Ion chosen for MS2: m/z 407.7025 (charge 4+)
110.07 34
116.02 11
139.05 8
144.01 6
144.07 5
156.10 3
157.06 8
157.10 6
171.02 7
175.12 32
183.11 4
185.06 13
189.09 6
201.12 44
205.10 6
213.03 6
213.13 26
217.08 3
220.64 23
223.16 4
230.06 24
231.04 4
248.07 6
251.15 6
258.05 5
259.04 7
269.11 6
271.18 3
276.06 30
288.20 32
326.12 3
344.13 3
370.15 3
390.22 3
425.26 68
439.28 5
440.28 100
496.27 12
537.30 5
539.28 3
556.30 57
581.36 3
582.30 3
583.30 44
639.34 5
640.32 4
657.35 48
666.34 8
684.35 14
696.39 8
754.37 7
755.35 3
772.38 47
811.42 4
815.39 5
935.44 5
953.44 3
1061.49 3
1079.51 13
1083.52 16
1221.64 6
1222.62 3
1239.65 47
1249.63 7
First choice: (+304.21)-C(+57.02)DIYDTMHLR, confident, 99%
Modified residues: a TMTpro tag on the N-terminus and carbamidomethylation on C1
Molecular formula: C63[13C]7H111N17[15N]2O21S2
Calculated mass: 1626.7819 Da
Mass error: -0.6 ppm
Bond coverage: 7 of 9
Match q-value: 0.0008
Protein: NADH dehydrogenase [ubiquinone] 1 alpha subcomplex subunit 9, mitochondrial (Ndufa9, Q5BK63)
Measured neutral mass: 1626.781 Da
Explained peaks:
- immonium H, 110.07
- y1, 175.12
- y3(2+), 213.13
- y2-17, 271.18
- y2, 288.20
- TMH internal, 370.15
- y3, 425.26
- y4-17, 539.28
- y4, 556.30
- y5-18, 639.34
- y5-17, 640.32
- y5, 657.35
- y6-18, 754.37
- y6-17, 755.35
- y6, 772.38
- y7, 935.44
- b5-18, 953.44

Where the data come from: Biological source: Rattus norvegicus. Recorded for this sample: material: hippocampus; time: aged (70 weeks old at start); tmt mix: ethanol gavage and water gavage rats; fraction: 24. Protease for the digest: trypsin. Data acquired on Q Exactive HF.